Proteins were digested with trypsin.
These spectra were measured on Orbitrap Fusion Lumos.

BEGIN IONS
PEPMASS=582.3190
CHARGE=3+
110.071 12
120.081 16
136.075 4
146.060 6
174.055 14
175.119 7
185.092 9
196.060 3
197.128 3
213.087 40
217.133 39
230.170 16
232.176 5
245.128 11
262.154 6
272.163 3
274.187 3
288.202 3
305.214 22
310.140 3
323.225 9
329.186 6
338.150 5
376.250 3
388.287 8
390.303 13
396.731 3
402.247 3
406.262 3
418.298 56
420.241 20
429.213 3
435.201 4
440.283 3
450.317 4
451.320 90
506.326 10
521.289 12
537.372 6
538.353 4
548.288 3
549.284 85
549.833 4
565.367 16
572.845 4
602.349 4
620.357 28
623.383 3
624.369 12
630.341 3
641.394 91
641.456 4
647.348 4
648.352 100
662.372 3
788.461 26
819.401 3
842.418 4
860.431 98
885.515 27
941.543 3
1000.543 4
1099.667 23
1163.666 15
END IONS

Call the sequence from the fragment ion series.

With a charge of 3+, the precursor at m/z 582.3190 amounts to 1743.935 Da as a neutral molecule.

y series (read from the C-terminus; start 19.018, water plus a proton):
y1 451.320: +432.302 = K(+304.21)
y2 641.394: +190.074 = W(+3.99)
y3 788.461: +147.067 = F
y4 885.515: +97.054 = P
y5 1000.543: +115.028 = D
The whole peptide (MH+) lies 744.40 above the last y ion, matching an unresolved gap

Start at 1.007 (a proton) and follow the b series from the N-terminus:
b1 420.241: +419.234 = D with the terminal +304.21
b2 549.284: +129.043 = E
b3 648.352: +99.068 = V
b5 860.431: +212.079 = a gap that may be D + P (this step gives no order)

From b 648.352, y 1000.543 and the neutral mass: 97.05 = P

For the matched peptide, (tmtpro)-DEVPDPFW(kyn)K(tmtpro), the calculated mass is 1743.933 Da.

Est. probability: 90%
Identified fragments: 120.081 F immonium, 185.092 internal PD-CO, 197.128 internal VP, 213.087 internal PD, 217.133 internal PF-CO, 245.128 internal PF, 305.214 tag ion, 310.140 internal PDP, 338.150 internal FW(kyn), 420.241 b1, 435.201 internal PFW(kyn), 451.320 y1, 521.289 a2, 549.284 b2, 620.357 a3, 623.383 y2-H2O, 624.369 y2-NH3, 630.341 b3-H2O, 641.394 y2, 648.352 b3, 788.461 y3, 842.418 b5-H2O, 860.431 b5, 885.515 y4, 1000.543 y5